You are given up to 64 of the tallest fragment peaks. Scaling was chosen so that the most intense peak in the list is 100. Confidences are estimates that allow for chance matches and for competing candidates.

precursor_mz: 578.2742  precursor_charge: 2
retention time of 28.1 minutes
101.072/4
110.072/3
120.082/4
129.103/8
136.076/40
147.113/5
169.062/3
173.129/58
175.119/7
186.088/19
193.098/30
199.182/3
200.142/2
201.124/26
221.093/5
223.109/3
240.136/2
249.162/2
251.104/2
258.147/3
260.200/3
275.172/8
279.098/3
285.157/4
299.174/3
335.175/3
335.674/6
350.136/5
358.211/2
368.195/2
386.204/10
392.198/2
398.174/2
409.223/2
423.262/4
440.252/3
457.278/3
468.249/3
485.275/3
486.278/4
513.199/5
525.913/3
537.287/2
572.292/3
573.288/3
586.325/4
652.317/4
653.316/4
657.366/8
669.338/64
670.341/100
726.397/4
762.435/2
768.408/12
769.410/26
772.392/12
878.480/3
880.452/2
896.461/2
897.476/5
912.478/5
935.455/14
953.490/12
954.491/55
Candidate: GYYDAYYLK
Confidence in the match: near certain
Mods: none; Precursor error: +4.7 ppm; Backbone bonds with an ion: 7 of 8; Precursor neutral mass: 1154.534 Da
Ions assigned: [(129.103, "y_1-18"), (136.076, "Imm-Y"), (147.113, "y_1"), (193.098, "a_2"), (221.093, "b_2"), (260.200, "y_2"), (285.157, "y_4-17^2"), (423.262, "y_3"), (586.325, "y_4"), (657.366, "y_5"), (772.392, "y_6"), (935.455, "y_7")]

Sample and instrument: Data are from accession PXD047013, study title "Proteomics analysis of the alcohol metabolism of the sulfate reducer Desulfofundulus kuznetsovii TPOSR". Organism of origin: Desulfofundulus sp. TPOSR. Conditions of this sample: strain: TPOSR (DSM 110707); genome: GCF_011393055.1; material: cells; treatment: lactate (20 mM) as electron donor; time: mid-exponential phase. The digesting enzyme was trypsin. Measured on Orbitrap Exploris 480 (HCD).